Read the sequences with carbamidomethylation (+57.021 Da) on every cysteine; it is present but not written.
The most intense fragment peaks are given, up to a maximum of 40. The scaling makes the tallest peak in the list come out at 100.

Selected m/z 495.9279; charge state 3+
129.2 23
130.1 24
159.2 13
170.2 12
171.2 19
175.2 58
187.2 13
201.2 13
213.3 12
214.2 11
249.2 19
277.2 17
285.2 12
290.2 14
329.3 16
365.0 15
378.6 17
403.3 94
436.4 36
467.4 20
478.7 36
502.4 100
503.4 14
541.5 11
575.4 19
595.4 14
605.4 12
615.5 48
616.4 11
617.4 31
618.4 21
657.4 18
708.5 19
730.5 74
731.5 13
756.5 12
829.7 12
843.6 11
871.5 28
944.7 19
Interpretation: FEKHDVDIVIDR (0.99)
Modifications: none | Chemical formula: C66H104N18O21 | Bonds covered: 10 of 11 | From protein: UvrABC system protein A (uvrA, Q46577) | Position in protein: 198-209 | Neutral mass: 1484.762 Da | Residues the ladder does not order: F1-E2
Fragment annotation: 502.4 y4, 403.3 y3, 730.5 y6, 175.2 y1, 615.5 y5, 436.4 b7 2+, 871.5 b7, 944.7 y8, 249.2 a2, 657.4 b5, 277.2 b2, 329.3 b5 2+ or b8 3+, 290.2 y2, 503.4 y4 isotope, 731.5 y6 isotope, 605.4 y10 2+, 756.5 b6, 829.7 y7, 616.4 y5 isotope, 541.5 y9 2+

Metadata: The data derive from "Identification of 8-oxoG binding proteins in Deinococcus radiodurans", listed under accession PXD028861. The material is from Deinococcus radiodurans R1 = ATCC 13939 = DSM 20539. Sample conditions: strain: R1 (ATCC 13939); material: whole-cell lysate; genotype: wild type; treatment: 8-oxoG-modified RNA bait; medium: TGY; time: harvested at OD600 0.8; extract: RNA affinity pull-down eluate. The peptides result from digestion with trypsin. Tandem mass spectra were obtained by HCD. Expect fragment mass errors of up to 0.5 m/z.